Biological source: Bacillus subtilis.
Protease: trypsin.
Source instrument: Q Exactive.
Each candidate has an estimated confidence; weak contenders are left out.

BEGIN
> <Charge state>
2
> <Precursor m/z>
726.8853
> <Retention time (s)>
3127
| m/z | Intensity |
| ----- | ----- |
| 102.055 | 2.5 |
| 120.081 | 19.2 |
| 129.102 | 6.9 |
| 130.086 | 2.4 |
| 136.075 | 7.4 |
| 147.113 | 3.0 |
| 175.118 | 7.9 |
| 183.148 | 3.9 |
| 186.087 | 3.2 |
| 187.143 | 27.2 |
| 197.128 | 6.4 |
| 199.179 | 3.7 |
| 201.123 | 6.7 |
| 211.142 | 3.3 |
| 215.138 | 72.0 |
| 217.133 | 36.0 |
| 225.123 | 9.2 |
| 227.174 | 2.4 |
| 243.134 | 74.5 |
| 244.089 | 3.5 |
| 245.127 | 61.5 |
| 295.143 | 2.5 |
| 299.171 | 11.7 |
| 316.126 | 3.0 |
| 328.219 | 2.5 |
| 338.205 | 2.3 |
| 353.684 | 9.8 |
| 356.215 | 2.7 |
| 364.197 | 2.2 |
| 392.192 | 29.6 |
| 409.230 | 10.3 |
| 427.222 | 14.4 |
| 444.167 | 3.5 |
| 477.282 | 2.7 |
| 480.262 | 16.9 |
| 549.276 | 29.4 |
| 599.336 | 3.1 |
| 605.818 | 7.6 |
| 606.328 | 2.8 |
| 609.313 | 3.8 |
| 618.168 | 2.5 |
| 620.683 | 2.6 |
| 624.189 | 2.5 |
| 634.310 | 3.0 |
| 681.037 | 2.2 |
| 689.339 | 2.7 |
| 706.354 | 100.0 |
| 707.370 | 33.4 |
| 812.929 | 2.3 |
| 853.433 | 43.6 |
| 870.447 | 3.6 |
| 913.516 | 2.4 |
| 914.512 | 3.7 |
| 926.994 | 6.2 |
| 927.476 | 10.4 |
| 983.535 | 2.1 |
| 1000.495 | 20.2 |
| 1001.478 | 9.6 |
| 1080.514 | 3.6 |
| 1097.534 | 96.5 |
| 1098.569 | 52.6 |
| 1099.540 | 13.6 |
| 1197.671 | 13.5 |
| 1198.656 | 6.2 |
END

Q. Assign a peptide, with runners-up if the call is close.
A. ELLPFFPQ[Deamidated]APHR (confidence 99%)

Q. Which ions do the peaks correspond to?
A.
a(1): 102.055
immonium F: 120.081
y(1): 175.118
int(LP-28): 183.148
int(LL-28): 199.179
int(LP): 211.142
a(2): 215.138
int(PF-28): 217.133
b(2)-18: 225.123
int(LL): 227.174
b(2): 243.134
int(PF): 245.127
int(FF): 295.143
a(3): 328.219
b(3)-18: 338.205
y(6)^2: 353.684
b(3): 356.215
int(PFF): 392.192
y(3): 409.230
y(7)^2: 427.222
y(4): 480.262
y(9)^2: 549.276
y(10)^2: 605.818
y(5): 609.313
y(6)-17: 689.339
y(6): 706.354
y(7): 853.433
y(8): 1000.495
y(9)-17: 1080.514
y(9): 1097.534